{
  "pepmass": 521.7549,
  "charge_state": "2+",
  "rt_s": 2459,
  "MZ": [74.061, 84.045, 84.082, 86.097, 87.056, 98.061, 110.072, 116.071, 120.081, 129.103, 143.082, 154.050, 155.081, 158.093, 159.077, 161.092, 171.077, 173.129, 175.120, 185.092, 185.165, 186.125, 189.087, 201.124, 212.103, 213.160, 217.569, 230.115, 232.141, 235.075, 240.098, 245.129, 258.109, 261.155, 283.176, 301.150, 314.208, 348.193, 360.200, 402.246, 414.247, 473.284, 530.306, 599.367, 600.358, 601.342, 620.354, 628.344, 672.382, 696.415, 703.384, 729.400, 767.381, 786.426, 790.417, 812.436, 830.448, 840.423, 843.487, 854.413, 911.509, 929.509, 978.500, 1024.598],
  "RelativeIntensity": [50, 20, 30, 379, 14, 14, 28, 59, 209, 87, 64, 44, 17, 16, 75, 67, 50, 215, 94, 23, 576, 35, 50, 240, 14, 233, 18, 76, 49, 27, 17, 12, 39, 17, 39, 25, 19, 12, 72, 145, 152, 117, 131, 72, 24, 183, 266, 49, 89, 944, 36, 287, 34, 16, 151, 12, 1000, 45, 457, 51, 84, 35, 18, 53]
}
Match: STSM(ox)FINAR
Reliability: firm
Formula: C43H71N13O15S; Calculated monoisotopic mass: 1041.4913 Da; Cleavages seen: 6 of 8; Organism: Homo sapiens; Measured neutral mass: 1041.495 Da
Ions assigned: immonium L/I (86.097), y5 (620.354), immonium F (120.081), y7-CH4SO (790.417), y4 (473.284), y1 (175.120), y3 (360.200), a2 (161.092), y7 (854.413), b2 (189.087), immonium T (74.061), b2-H2O (171.077), b3-H2O (258.109), y6 (767.381), y1-NH3 (158.093), immonium N (87.056)

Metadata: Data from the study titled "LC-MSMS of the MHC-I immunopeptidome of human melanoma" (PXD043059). Biological source: Homo sapiens. Sample details: extract: MHC class I immunoprecipitated peptides. Keep in mind that nobody digested this sample with a protease before measuring it. Instrument of acquisition: orbitrap.